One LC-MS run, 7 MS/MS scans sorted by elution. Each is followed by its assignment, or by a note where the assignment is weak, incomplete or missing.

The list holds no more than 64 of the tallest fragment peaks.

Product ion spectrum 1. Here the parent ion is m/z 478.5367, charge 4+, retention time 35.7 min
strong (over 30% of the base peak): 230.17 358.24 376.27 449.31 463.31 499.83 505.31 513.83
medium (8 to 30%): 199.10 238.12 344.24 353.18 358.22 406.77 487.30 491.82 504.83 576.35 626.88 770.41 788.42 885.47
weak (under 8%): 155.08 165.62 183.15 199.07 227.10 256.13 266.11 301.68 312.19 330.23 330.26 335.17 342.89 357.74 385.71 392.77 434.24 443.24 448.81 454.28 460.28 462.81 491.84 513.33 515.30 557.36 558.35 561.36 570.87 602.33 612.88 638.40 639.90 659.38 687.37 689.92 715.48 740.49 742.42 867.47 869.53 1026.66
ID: unassigned
Neutral mass: 1910.118 Da

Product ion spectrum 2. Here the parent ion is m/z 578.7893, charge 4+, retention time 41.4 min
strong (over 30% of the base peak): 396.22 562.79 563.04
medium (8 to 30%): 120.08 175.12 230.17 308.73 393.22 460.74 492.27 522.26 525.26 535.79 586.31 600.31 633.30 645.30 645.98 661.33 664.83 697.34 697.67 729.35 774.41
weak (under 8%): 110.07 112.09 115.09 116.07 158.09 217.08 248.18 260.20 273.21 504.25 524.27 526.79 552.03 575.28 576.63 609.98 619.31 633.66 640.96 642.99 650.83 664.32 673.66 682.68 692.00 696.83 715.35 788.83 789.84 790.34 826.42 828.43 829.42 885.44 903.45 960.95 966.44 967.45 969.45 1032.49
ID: (tmt)-M(ox)K(tmt)DT(-h2o)DSEEEIREAFR
Probability correct: 40%
Lower-ranked matches: (tmt)-M(ox)K(tmt)D(-h2o)TDSEEEIREAFR, probability 25%; (tmt)-M(ox)K(tmt)DTD(-h2o)SEEEIREAFR, probability 25%
Neutral mass: 2311.128 Da
Ion assignments, taking the likeliest candidate: 563.04 = p-CH4SO++++ 13C, 562.79 = p-CH4SO++++, 396.22 = y6++, 633.30 = y10++, 175.12 = y1+, 230.17 = tag ion, 661.33 = y5-NH3+, 522.26 = y4+, 645.98 = y14+++, 525.26 = y8++, 393.22 = y3+, 120.08 = imm F, 774.41 = y6-NH3+, 460.74 = y7++, 903.45 = y7-NH3+, 112.09 = imm R-NH3, 158.09 = y1-NH3+, 790.34 = y13++ 13C, 1032.49 = y8-NH3+, 789.84 = y13++, 524.27 = b5++, 504.25 = y4-H2O+, 696.83 = b8++, 664.32 = b13+++

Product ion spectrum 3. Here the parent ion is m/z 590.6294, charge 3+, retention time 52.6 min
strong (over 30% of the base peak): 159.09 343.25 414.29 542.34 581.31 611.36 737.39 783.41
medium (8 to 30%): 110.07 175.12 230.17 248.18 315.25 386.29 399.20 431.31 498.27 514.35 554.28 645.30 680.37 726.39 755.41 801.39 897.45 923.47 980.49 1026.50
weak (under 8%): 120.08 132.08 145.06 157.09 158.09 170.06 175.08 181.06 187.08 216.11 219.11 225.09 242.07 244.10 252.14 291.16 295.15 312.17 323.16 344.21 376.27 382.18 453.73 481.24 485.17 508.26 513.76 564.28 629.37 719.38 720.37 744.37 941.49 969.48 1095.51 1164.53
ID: (tmt)-LAQSN(-nh3)GWGVM(ox)VSHR
Probability correct: 75%
Neutral mass: 1768.866 Da
Ion assignments: 159.09 = imm W, 737.39 = y7-CH4SO+, 414.29 = b2+, 542.34 = b3+, 581.31 = y5-CH4SO+, 783.41 = b6+, 343.25 = b1+, 611.36 = b4-H2O+, 230.17 = tag ion, 175.12 = y1+, 498.27 = y4+, 399.20 = y3+, 645.30 = y5+, 726.39 = b5+, 801.39 = y7+, 680.37 = y6-CH4SO+, 1026.50 = b8+, 514.35 = a3+, 110.07 = imm H, 755.41 = a6+, 315.25 = a1+, 980.49 = y9-CH4SO+, 923.47 = y8-CH4SO+, 386.29 = a2+, 312.17 = y2+, 382.18 = y3-NH3+, 1164.53 = y11-CH4SO+, 225.09 = internal SH, 244.10 = internal GW, 941.49 = a7+, 969.48 = b7+, 744.37 = y6+, 291.16 = y5-CH4SO++, 295.15 = y2-NH3+, 157.09 = internal GV, 323.16 = y5++, 158.09 = y1-NH3+, 216.11 = internal GW-CO, 629.37 = b4+, 242.07 = internal SN(-nh3)G, 481.24 = y4-NH3+

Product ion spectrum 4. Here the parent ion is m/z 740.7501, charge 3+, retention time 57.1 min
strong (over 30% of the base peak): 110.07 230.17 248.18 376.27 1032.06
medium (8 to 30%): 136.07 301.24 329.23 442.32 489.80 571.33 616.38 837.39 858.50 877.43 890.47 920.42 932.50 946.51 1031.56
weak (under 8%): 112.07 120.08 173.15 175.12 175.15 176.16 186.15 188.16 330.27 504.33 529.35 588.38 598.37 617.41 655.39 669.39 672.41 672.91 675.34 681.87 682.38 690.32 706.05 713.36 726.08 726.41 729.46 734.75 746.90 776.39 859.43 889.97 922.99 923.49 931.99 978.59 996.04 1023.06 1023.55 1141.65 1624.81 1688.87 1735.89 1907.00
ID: (tmt)-VISSIEQK(tmt)TDTS(-h2o)DK(tmt)
Probability correct: 25%
Lower-ranked matches: (tmt)-VISSIEQK(tmt)TDT(-h2o)SDK(tmt), probability 25%; (tmt)-VISSIEQK(tmt)TD(-h2o)TSDK(tmt), probability 15%; (tmt)-VISSIEQK(tmt)TDTSD(-h2o)K(tmt), probability 15%
Organism: Mus musculus; Neutral mass: 2219.228 Da
Ion assignments, taking the likeliest candidate: 230.17 = tag ion, 376.27 = y1+, 329.23 = b1+, 301.24 = a1+, 877.43 = y6+, 442.32 = b2+, 946.51 = y13++, 616.38 = b4+, 890.47 = y12++ 13C, 858.50 = b6+, 529.35 = b3+, 923.49 = b13++ 13C, 889.97 = y12++, 682.38 = y8++ 13C, 681.87 = y8++, 776.39 = y5+, 729.46 = b5+, 922.99 = b13++, 598.37 = b4-H2O+, 588.38 = a4+, 734.75 = p-H2O+++, 672.91 = b8++ 13C, 672.41 = b8++, 859.43 = y6-H2O+

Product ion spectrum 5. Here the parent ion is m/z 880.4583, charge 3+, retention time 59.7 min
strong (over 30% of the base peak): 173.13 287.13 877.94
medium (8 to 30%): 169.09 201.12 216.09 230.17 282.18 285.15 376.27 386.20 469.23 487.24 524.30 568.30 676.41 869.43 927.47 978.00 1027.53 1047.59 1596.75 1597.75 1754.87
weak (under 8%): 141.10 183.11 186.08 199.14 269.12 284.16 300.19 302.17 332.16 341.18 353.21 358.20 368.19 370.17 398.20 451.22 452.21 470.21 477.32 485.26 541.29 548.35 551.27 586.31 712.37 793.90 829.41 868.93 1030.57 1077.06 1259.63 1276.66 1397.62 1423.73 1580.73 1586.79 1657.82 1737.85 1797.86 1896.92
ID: TVTNAVVTVPAYFNDSQRQATK(tmt)
Probability correct: 99%
Error: -14.7 ppm; Explained intensity: 86%; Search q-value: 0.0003; Organism: Mus musculus; Neutral mass: 2638.353 Da
Ion assignments: 877.94 = y13++, 173.13 = a2+, 287.13 = internal TNA, 524.30 = y7++, 201.12 = b2+, 216.09 = internal TN, 1754.87 = y13+, 487.24 = b5+, 469.23 = b5-H2O+, 1027.53 = y16++, 978.00 = y15++, 230.17 = tag ion, 386.20 = internal VTNA, 927.47 = y14++, 1047.59 = y7+, 169.09 = internal PA, 282.18 = internal VVT-H2O, 869.43 = y13-NH3++, 376.27 = y1+, 285.15 = internal NAV, 568.30 = b6-H2O+, 676.41 = y4+, 332.16 = internal PAY, 548.35 = y3+, 793.90 = y11++, 477.32 = y2+, 1423.73 = y10+, 199.14 = internal VV, 300.19 = internal VVT, 183.11 = b2-H2O+, 1276.66 = y9+, 470.21 = b5-NH3+, 186.08 = internal NA, 586.31 = b6+, 302.17 = b3+, 398.20 = b4-H2O+, 284.16 = b3-H2O+, 1586.79 = y11+, 1737.85 = y13-NH3+, 829.41 = y12++, 141.10 = internal PA-CO, 1259.63 = y9-NH3+, 1030.57 = y7-NH3+, 1077.06 = y17++, 712.37 = y10++, 269.12 = internal TNA-H2O, 1657.82 = y12+, 868.93 = y13-H2O++

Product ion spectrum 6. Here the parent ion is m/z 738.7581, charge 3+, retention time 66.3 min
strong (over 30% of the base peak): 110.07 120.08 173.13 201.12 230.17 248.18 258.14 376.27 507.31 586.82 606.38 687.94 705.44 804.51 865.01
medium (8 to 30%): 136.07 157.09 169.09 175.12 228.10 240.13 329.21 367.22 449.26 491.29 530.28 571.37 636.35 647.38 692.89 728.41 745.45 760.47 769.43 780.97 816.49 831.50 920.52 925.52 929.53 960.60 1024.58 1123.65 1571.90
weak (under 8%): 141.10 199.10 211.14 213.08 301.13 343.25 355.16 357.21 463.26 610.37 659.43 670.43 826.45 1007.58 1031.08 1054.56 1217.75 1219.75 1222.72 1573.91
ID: TVGVEPAADGK(tmt)GVVVVMK(tmt)
Probability correct: 99%
Error: -15.1 ppm; Explained intensity: 64%; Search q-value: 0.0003; Organism: Mus musculus; Neutral mass: 2213.252 Da
Ion assignments: 230.17 = tag ion, 173.13 = a2+, 865.01 = y13++, 376.27 = y1+, 687.94 = y9++, 258.14 = b3+, 201.12 = b2+, 507.31 = y2+, 804.51 = y5+, 705.44 = y4+, 606.38 = y3+, 745.45 = y10++, 157.09 = internal VG, 816.49 = y12++, 960.60 = y7+, 929.53 = y14++, 780.97 = y11++, 329.21 = a4+, 169.09 = internal PA, 920.52 = y14-H2O++, 769.43 = internal PAADGK(tmt), 571.37 = internal GK(tmt)GV, 240.13 = b3-H2O+, 1007.58 = y16++, 355.16 = internal PAAD, 141.10 = internal PA-CO, 659.43 = y8++, 357.21 = b4+

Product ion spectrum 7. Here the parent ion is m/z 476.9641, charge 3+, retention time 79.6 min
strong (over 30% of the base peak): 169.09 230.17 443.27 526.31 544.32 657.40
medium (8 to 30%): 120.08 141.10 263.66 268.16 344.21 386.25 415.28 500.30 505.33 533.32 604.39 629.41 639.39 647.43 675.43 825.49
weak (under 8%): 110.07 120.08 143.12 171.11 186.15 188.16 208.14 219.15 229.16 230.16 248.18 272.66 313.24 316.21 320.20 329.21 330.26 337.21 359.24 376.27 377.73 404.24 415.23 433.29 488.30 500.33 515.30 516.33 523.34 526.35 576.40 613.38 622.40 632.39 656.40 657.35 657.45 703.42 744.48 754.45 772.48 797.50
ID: no reliable match
Neutral mass: 1427.870 Da

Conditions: Sample organism: Mus musculus. Sample conditions: run type: fraction series; material: striatum; mixed conditions: vehicle + L-dopa and sitagliptin + L-dopa; fraction: fraction 01. The peptides result from digestion with trypsin. Setup: Orbitrap Exploris 240, HCD.